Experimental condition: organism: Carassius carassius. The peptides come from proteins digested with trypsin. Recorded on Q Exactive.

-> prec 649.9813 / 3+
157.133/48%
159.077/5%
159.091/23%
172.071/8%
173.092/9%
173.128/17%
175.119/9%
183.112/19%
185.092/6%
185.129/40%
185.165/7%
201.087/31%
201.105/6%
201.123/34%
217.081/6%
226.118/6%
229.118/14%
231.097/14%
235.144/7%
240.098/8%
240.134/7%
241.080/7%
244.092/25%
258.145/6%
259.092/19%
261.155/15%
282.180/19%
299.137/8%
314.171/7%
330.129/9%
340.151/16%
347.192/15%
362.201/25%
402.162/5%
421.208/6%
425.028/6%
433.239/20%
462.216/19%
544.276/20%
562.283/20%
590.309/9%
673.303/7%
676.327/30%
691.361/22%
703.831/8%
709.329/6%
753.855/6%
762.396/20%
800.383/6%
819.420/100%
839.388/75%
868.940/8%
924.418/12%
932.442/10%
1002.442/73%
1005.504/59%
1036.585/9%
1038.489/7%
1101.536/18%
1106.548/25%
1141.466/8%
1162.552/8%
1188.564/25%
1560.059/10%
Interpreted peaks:
- 347.192: y3 +AEK
- 462.216: y4 +D
- 590.309: y5 +K
- 691.361: y6 +T
- 762.396: y7 +A
- 819.420: y8 +G
- 1005.504: y9 +W
- 1106.548: y10 +T
- 703.831: y13 2+ +GNE
- 185.129: b2 +LA
- 314.171: b3 +E
- 258.145: y2-H2O
- 157.133: a2
- 330.129: internal AEE
- 402.162: internal GNET
- 159.091: imm(W)
Sequences that fit:
1) LAEEVGNETWGATKDAEK, 99%
PTMs: none
Molecular formula: C83H130N22O32
Calculated monoisotopic mass: 1946.9222 Da
Measured neutral mass: 1946.922 Da